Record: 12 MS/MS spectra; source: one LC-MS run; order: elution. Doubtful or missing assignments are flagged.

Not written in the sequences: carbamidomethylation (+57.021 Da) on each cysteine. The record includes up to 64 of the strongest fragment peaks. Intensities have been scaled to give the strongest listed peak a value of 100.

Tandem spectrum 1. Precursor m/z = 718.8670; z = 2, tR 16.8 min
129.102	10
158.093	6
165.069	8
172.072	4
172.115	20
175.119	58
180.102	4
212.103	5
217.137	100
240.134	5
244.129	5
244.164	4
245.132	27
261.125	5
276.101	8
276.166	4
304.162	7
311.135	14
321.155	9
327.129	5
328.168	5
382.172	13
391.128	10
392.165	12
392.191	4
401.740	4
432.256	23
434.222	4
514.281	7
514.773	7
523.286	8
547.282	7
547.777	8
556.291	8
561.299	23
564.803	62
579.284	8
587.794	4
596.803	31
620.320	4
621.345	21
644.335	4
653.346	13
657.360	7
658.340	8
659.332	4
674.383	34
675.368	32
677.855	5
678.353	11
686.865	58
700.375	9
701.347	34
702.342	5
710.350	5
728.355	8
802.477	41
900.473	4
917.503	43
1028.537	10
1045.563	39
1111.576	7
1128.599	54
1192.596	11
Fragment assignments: y1-NH3 = 158.093; y1 = 175.119; a2 = 217.137; DK internal = 244.129; b2 = 245.132; IM(+15.99) internal = 261.125; M(+15.99)Q internal = 276.101; y2 = 304.162; b3-CH4SO = 328.168; M(+15.99)QD internal = 391.128; b3 = 392.165; y6++ = 401.740; y3 = 432.256; y8-H2O++ = 514.281; y8-NH3++ = 514.773; y8++ = 523.286; y4 = 561.299; y9-CH4SO++ = 564.803; y9-H2O++ = 587.794; y9++ = 596.803; y10-CH4SO++ = 621.345; y10-H2O++ = 644.335; y10++ = 653.346; y5-NH3 = 657.360; y5 = 674.383; p-CH4SO++ = 686.865; p-NH3++ = 710.350; y6 = 802.477; y7-NH3 = 900.473; y7 = 917.503; y8-NH3 = 1028.537; y8 = 1045.563; y9-CH4SO = 1128.599; y9 = 1192.596
Hits:
* MIM(+15.99)QDKLEKER, 99%
Observed mass: 1435.719 Da
Residues the ladder does not order: none

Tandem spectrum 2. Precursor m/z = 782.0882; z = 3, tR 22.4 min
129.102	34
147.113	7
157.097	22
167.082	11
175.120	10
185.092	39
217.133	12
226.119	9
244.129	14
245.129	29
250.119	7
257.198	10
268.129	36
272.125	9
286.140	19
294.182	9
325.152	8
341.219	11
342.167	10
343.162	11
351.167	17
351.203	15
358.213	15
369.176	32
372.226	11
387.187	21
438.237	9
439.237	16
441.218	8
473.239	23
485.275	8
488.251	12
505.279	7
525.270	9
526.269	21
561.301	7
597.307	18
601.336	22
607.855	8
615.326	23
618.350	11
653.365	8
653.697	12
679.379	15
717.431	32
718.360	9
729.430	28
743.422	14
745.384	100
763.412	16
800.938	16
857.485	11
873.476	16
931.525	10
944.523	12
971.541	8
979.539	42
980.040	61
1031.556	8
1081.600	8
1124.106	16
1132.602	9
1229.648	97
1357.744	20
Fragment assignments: a2 = 157.097; b2-H2O = 167.082; y1 = 175.120; b2 = 185.092; PF-CO internal = 217.133; DK internal = 244.129; PF internal = 245.129; KK internal = 257.198; b3-H2O = 268.129; PSS internal = 272.125; b3 = 286.140; PFI internal = 358.213; b4-H2O = 369.176; DKK internal = 372.226; b4 = 387.187; PFID internal = 473.239; PTSAK internal = 485.275; y5 = 561.301; PFIDK internal = 601.336; y12++ = 615.326; y13++ = 679.379; PFIDKK internal = 729.430; y14++ = 743.422; y7 = 745.384; y15++ = 800.938; y16++ = 857.485; y8 = 873.476; y9 = 944.523; y18++ = 979.539; y18++ isotope = 980.040; y10 = 1031.556; y21++ = 1124.106; y11 = 1132.602; y12 = 1229.648; y13 = 1357.744
Hits:
* PSTTPFIDKKPTSAKPSSTTPR, 99%
Observed mass: 2343.243 Da
Residues the ladder does not order: P5-F6, P16-S17, S18-P21

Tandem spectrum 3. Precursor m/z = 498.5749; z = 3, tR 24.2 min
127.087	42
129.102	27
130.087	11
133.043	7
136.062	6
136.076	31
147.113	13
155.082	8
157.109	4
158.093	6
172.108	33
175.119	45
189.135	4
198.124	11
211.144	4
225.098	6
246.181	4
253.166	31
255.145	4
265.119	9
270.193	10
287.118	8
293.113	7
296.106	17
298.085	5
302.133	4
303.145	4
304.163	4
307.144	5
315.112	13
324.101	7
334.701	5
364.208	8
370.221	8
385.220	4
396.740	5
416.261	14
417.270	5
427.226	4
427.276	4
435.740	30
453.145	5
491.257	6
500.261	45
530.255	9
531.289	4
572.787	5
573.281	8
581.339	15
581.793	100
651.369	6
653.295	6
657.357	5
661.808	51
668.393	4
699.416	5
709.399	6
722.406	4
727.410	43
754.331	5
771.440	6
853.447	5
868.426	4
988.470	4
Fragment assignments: immonium C(cam) = 133.043; immonium Y = 136.076; y1-H2O = 157.109; y1-NH3 = 158.093; b1 = 172.108; y1 = 175.119; SH internal = 225.098; YE-CO internal = 265.119; LR internal = 270.193; YE internal = 293.113; CY-CO internal = 296.106; b2-NH3 = 315.112; CY internal = 324.101; y5++ = 334.701; y6++ = 370.221; y7-NH3++ = 427.226; y3-NH3 = 427.276; y7++ = 435.740; CYE internal = 453.145; y8-H2O++ = 491.257; y8++ = 500.261; y9-H2O++ = 572.787; y9-NH3++ = 573.281; y9++ = 581.793; y5-NH3 = 651.369; y10-NH3++ = 653.295; y10++ = 661.808; y5 = 668.393; y6-NH3 = 722.406; y7-NH3 = 853.447
Hits:
* (+43.01)-KCYEMASHLRR, 99%
Observed mass: 1492.703 Da
Residues the ladder does not order: S7-R10

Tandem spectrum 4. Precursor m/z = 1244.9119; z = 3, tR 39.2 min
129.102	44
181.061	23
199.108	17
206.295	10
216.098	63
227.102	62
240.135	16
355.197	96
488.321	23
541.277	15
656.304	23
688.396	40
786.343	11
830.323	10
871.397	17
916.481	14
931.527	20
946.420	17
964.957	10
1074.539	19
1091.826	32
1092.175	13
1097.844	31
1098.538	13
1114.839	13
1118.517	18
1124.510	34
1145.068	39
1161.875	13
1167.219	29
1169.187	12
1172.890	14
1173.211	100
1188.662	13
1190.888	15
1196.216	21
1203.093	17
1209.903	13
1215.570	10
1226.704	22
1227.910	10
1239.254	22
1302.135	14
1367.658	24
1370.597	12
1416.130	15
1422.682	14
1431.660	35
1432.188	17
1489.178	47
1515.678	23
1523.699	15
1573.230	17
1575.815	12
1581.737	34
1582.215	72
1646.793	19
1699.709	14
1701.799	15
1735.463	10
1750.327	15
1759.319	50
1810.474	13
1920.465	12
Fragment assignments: y1-H2O = 129.102; b2 = 216.098; PEK internal = 355.197; y4 = 488.321; PEKW internal = 541.277; PEKWD internal = 656.304; y6 = 688.396; b7 = 871.397; y15++ = 916.481; y8 = 931.527; y20++ = 1145.068; y30+++ = 1173.211; y10 = 1188.662; y25++ = 1431.660; y26++ = 1489.178; y27-H2O++ = 1573.230; y27++ = 1582.215; y29-H2O++ = 1701.799; y30-H2O++ = 1750.327; y30++ = 1759.319
Hits:
* SQPEKWDEEAQ(+0.98)DAAGEEEKEQEKEKDAENKVK, 55%
* SQPEKWDEEAQDAAGEEEKEQ(+0.98)EKEKDAENKVK, 25%
* SQPEKWDEEAQDAAGEEEKEQEKEKDAENKVK selected as M+1, 5%
Observed mass: 3731.714 Da

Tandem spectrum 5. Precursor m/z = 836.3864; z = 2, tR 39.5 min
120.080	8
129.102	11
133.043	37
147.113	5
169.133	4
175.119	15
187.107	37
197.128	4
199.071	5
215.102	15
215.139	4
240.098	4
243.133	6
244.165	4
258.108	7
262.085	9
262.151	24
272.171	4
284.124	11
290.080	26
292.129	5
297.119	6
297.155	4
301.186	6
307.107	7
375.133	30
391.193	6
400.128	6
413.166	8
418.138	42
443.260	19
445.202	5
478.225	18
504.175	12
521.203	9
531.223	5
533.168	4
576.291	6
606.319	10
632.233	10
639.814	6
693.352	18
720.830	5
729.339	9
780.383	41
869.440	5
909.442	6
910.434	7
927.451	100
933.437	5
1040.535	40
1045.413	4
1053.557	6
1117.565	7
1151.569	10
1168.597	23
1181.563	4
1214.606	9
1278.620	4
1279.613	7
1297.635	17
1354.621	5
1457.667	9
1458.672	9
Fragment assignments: immonium F = 120.080; immonium C(cam) = 133.043; y1 = 175.119; a2 = 187.107; b2 = 215.102; EQ-H2O internal = 240.098; EQ internal = 258.108; CE-CO internal = 262.085; y2 = 262.151; CE internal = 290.080; b3 = 375.133; y3 = 391.193; CEQ-H2O internal = 400.128; CEQ internal = 418.138; y4 = 478.225; b4 = 504.175; CEQI internal = 531.223; y10-NH3++ = 576.291; y5 = 606.319; b5 = 632.233; y6 = 693.352; y12-NH3++ = 720.830; y12++ = 729.339; y7 = 780.383; y8-H2O = 909.442; y8 = 927.451; y9 = 1040.535; y10-NH3 = 1151.569; y10 = 1168.597; y11 = 1297.635; y12 = 1457.667; y12 isotope = 1458.672
Hits:
* DVCEQIFSSKSESR, 99%
Observed mass: 1670.758 Da
Residues the ladder does not order: D1-V2

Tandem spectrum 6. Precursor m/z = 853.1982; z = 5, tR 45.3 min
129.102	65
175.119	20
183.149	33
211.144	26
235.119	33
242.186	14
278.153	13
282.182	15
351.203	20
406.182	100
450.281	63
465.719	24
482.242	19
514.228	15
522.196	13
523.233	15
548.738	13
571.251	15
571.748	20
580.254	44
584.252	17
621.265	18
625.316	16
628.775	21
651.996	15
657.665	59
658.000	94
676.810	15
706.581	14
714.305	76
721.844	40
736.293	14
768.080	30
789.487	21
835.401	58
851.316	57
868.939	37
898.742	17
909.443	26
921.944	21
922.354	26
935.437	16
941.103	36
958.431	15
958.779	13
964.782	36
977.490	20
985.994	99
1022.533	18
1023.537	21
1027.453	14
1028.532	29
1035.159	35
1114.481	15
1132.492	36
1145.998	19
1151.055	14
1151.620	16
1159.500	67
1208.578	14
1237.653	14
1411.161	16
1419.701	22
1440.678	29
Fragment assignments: y1-H2O = 129.102; PL-CO internal = 183.149; PL internal = 211.144; PH internal = 235.119; KL internal = 242.186; PLA internal = 282.182; b7++ = 406.182; y3 = 450.281; b9-H2O++ = 514.228; PDGHD internal = 522.196; b9++ = 523.233; b10-H2O++ = 571.251; b10-H2O++ isotope = 571.748; b10++ = 580.254; PDGHDV internal = 621.265; y15+++ = 625.316; b11++ = 628.775; y16+++ = 657.665; y16+++ isotope = 658.000; b12-NH3++ = 676.810; b6 = 714.305; y14++ = 868.939; y7 = 909.443; y24+++ = 941.103; b8 = 958.431; y25+++ = 964.782; y16-NH3++ = 977.490; y16++ = 985.994; y8 = 1022.533; y8 isotope = 1023.537; b9-H2O = 1027.453; b21++ = 1145.998; b10 = 1159.500; y10 = 1237.653; y24++ = 1411.161; b13 = 1440.678
Hits:
* PERDSEPFSNPLAPDGHDVDDPHSFHQSKLTNEDFRK selected as M+1, 90%
Observed mass: 4260.955 Da (M+1 peak)
Residues the ladder does not order: P1-E6, P14-D21, S24-Q27, S28-K29, T31-D34, F35-K37

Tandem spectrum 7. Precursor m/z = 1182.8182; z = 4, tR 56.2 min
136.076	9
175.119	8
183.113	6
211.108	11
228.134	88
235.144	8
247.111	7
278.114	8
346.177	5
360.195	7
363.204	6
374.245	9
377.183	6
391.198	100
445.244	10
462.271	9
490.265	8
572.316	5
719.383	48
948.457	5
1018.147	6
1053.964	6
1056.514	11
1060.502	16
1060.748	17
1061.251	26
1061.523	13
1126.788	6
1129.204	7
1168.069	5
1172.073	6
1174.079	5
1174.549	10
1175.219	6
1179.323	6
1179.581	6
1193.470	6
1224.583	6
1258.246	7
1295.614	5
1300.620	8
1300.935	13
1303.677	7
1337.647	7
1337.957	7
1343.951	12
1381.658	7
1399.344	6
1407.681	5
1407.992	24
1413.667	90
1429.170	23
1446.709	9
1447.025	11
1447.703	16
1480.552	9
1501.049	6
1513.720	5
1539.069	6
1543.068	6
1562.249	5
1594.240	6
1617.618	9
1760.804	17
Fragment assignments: immonium Y = 136.076; y1 = 175.119; b2-NH3 = 211.108; b2 = 228.134; NY internal = 278.114; y6++ = 360.195; a3 = 363.204; NYV internal = 377.183; b3 = 391.198; a4 = 462.271; b4 = 490.265; y5 = 572.316; y6 = 719.383; y8 = 948.457; b26+++ = 1056.514; y9 = 1061.523; y28+++ = 1129.204; y32+++ = 1300.620; y11 = 1303.677; y35+++ = 1413.667; y24++ = 1429.170; y36+++ = 1446.709; y37+++ = 1501.049; y38+++ = 1539.069
Hits:
* LNYVPLEKQEEERQDGGQNESFKRYEEELEINDFPQTAR, 90%
Observed mass: 4727.244 Da
Residues the ladder does not order: P5-E7, K8-E11, E12-D15, G16-E26, L29-E30, N32-D33, P35-A38

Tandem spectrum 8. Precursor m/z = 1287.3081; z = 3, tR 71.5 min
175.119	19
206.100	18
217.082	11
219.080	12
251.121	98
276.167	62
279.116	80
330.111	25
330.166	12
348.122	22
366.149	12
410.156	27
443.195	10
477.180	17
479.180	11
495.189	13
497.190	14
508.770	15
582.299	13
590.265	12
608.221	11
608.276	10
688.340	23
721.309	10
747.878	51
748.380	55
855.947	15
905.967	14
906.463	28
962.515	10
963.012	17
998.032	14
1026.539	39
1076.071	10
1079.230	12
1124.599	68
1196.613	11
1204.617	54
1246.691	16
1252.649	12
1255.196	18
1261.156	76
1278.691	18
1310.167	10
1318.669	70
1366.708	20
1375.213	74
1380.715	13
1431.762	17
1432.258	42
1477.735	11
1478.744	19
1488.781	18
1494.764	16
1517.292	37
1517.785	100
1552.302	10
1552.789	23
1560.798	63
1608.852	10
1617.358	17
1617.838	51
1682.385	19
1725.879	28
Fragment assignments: y1 = 175.119; SE internal = 217.082; MS internal = 219.080; a2 = 251.121; y2 = 276.167; b2 = 279.116; MSE-H2O internal = 330.111; SEL internal = 330.166; MSE internal = 348.122; FMS internal = 366.149; b3 = 410.156; b4-H2O = 479.180; FMSE internal = 495.189; b4 = 497.190; y8++ = 508.770; y9++ = 582.299; b5-H2O = 608.221; y5 = 688.340; b6-H2O = 721.309; y12++ = 747.878; y12++ isotope = 748.380; y15++ = 905.967; y15++ isotope = 906.463; y16++ = 962.515; y16++ isotope = 963.012; y17++ = 998.032; y18++ = 1026.539; y19++ = 1076.071; y20++ = 1124.599; y21++ = 1204.617; y22-NH3++ = 1252.649; y22++ = 1261.156; y23-NH3++ = 1310.167; y23++ = 1318.669; y24-NH3++ = 1366.708; y24++ = 1375.213; y25++ = 1431.762; y25++ isotope = 1432.258; y12-NH3 = 1477.735; y12-NH3 isotope = 1478.744; y26++ = 1488.781; y12 = 1494.764; y27++ = 1517.292; y27++ isotope = 1517.785; y28-NH3++ = 1552.302; y28++ = 1560.798; y29++ = 1617.358
Hits:
* MFMSELSGNIIDICPVGALTSKPYAFTARPWETR selected as M+1, 90%
Observed mass: 3858.902 Da (M+1 peak)
Residues the ladder does not order: M1-F2, T20-K22, P23-A25, T27-R29, P30-E32

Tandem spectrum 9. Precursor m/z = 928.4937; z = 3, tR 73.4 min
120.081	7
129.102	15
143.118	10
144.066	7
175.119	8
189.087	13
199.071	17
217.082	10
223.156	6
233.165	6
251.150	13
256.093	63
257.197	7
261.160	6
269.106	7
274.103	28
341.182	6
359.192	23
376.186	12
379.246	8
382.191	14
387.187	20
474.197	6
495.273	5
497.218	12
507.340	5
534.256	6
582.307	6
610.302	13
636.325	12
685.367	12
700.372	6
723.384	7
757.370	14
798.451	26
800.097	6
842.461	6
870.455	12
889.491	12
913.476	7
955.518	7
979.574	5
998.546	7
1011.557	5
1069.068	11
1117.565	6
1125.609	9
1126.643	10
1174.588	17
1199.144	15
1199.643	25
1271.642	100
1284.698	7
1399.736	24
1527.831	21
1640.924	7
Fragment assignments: immonium F = 120.081; y1 = 175.119; a2 = 189.087; b2-H2O = 199.071; b2 = 217.082; HL-CO internal = 223.156; IF-CO internal = 233.165; HL internal = 251.150; b3-H2O = 256.093; KK internal = 257.197; IF internal = 261.160; MH internal = 269.106; b3 = 274.103; a4 = 359.192; FLD internal = 376.186; HLK internal = 379.246; LMH internal = 382.191; b4 = 387.187; PGGFD internal = 474.197; LMHL internal = 495.273; DLMH internal = 497.218; HLKK internal = 507.340; b5 = 534.256; y11++ = 636.325; y5 = 685.367; y12++ = 700.372; y6 = 798.451; y15++ = 889.491; y7 = 913.476; y17++ = 1011.557; y18++ = 1069.068; y9 = 1117.565; y19++ = 1125.609; y10 = 1174.588; y20++ = 1199.144; y20++ isotope = 1199.643; y11 = 1271.642; y12 = 1399.736; y13 = 1527.831; y14 = 1640.924
Hits:
* DTGIFLDLMHLKKPGGFDISLFYR, 99%
Observed mass: 2782.459 Da
Residues the ladder does not order: D1-T2, L8-M9, G16-F17, S20-Y23

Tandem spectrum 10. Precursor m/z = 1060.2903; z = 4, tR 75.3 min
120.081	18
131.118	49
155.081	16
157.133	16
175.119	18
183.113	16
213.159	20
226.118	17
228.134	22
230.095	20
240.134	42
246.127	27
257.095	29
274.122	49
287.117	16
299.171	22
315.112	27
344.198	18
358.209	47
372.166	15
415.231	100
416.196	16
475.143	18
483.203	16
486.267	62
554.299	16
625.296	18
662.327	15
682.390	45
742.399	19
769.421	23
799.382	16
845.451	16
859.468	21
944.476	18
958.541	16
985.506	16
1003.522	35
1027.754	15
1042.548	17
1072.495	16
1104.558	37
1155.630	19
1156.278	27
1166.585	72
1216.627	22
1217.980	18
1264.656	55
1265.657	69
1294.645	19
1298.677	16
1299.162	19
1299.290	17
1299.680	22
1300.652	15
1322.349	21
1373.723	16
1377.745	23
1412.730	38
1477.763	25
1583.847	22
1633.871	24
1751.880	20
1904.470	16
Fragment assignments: immonium F = 120.081; GP internal = 155.081; VL internal = 213.159; AGP internal = 226.118; VQ internal = 228.134; a2 = 246.127; b2 = 274.122; VQA internal = 299.171; CGP internal = 315.112; PVF internal = 344.198; y3 = 358.209; SHF internal = 372.166; y4 = 415.231; CGPC internal = 475.143; y5 = 486.267; y7 = 682.390; y8 = 769.421; y10-H2O = 985.506; y10 = 1003.522; b10 = 1072.495; y20++ = 1104.558; y11 = 1166.585; y22-NH3++ = 1216.627; y12 = 1265.657; y23++ = 1298.677; y13 = 1412.730
Hits:
* LCGPCSVQAVVLNDKFQLPVFLDSHFVYSFSPVAGPNK selected as M+1, 85%
* other, 15%
Observed mass: 4237.132 Da (M+1 peak)
Residues the ladder does not order: L1-C2, G3-V10, V11-K15, F16-L18, P19-H25, S29-F30, P32-V33, P36-K38

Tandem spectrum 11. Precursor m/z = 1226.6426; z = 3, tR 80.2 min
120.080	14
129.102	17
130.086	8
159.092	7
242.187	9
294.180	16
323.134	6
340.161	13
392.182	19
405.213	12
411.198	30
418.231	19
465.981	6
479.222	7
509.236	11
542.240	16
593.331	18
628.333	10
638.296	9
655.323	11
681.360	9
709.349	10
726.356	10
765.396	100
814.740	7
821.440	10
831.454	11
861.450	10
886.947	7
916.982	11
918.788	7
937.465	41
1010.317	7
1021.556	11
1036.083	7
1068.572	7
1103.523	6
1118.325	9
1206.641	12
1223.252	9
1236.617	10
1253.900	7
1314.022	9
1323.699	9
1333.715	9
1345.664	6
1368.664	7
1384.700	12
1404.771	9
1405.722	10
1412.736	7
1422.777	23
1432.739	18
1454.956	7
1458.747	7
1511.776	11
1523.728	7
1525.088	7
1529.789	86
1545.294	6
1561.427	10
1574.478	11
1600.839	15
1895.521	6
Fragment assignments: immonium F = 120.080; y1-H2O = 129.102; y1-NH3 = 130.086; y2 = 294.180; PGAN internal = 340.161; y3-H2O = 405.213; PGANA internal = 411.198; PPEGQ internal = 509.236; PGANAM internal = 542.240; y5 = 593.331; y14++ = 765.396; y7 = 821.440; b8 = 861.450; b18++ = 916.982; y9 = 1021.556; y11 = 1206.641; b13-H2O = 1404.771; b13-NH3 = 1405.722; b13 = 1422.777; y13 = 1432.739; y14-H2O = 1511.776; y14 = 1529.789; y15 = 1600.839
Hits:
* VNKDFGSIFSTLLPGANAMLAPPEGQTVLDGLEFK selected as M+1, 90%
Observed mass: 3676.906 Da (M+1 peak)
Residues the ladder does not order: V1-I8, F9-L13, P14-A18, M19-L20, P23-E24, G25-Q26, T27-V28, L29-D30, G31-E33, F34-K35

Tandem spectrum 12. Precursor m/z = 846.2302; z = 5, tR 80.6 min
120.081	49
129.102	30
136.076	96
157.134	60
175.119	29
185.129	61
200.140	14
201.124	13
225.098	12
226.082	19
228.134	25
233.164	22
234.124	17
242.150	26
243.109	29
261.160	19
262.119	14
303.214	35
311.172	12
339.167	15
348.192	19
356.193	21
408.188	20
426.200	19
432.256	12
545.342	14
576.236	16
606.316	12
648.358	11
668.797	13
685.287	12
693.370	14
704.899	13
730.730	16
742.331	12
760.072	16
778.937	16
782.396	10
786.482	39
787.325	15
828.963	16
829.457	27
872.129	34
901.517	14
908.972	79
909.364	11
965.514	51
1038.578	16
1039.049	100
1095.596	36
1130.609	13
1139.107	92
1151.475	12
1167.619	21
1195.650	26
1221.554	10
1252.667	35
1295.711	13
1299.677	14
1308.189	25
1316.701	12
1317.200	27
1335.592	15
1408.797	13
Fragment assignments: immonium F = 120.081; immonium Y = 136.076; a2 = 157.134; y1 = 175.119; b2 = 185.129; NL-CO internal = 200.140; LS internal = 201.124; NL internal = 228.134; FI-CO internal = 233.164; NF-CO internal = 234.124; IQ internal = 242.150; QN internal = 243.109; FI internal = 261.160; NF internal = 262.119; y2 = 303.214; b3 = 348.192; IQN internal = 356.193; y3 = 432.256; y4 = 545.342; y14+++ = 606.316; y10++ = 648.358; y11++ = 704.899; y17+++ = 730.730; y6 = 786.482; y13++ = 828.963; y13++ isotope = 829.457; y7 = 901.517; y14++ = 908.972; y15++ = 965.514; y8 = 1038.578; y16++ = 1039.049; y17++ = 1095.596; y18-NH3++ = 1130.609; y18++ = 1139.107; y9 = 1167.619; y19++ = 1195.650; b11 = 1221.554; y20++ = 1252.667; y10 = 1295.711; y21-NH3++ = 1308.189; y21++ = 1316.701; y21++ isotope = 1317.200; b12 = 1335.592; y11 = 1408.797
Hits:
* LAYSNGKDDEQNFIQNLSLFLCTFLKEHDQLIEKR, 99%
Observed mass: 4226.115 Da
Residues the ladder does not order: L1-A2, S4-Q11, F13-I14, T23-F24, Q30-L31

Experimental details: Taxonomy: Homo sapiens. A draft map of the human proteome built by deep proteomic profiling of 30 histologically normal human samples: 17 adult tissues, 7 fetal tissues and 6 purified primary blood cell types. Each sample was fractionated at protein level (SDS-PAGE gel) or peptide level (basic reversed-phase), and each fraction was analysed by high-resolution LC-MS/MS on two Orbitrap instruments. Sample details: clinical group: histologically normal; time: fetal; material: ovary; extract: basic reversed-phase peptide fractionation; method: basic reversed-phase fractionation, LTQ Orbitrap Elite; fraction: 03. Peptides were generated by digestion with trypsin. Spectra were acquired by HCD fragmentation.